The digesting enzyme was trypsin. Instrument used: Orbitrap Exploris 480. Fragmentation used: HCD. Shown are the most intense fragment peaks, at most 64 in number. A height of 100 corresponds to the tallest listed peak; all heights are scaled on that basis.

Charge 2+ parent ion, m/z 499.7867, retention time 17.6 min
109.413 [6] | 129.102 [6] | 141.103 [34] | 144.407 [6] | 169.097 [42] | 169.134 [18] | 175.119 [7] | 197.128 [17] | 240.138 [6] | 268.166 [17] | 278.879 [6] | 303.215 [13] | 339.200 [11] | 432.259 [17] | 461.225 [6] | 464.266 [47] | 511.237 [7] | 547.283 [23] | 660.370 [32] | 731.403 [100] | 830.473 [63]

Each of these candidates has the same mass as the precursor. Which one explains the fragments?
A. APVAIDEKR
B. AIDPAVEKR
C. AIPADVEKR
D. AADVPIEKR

The answer is APVAIDEKR, option A.

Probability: 99%
Labelled peaks:
141.103,a2
169.097,b2
169.134,int PV-CO
175.119,y1
197.128,int PV
268.166,b3
303.215,y2
339.200,b4
432.259,y3
464.266,y8^2
547.283,y4
660.370,y5
731.403,y6
830.473,y7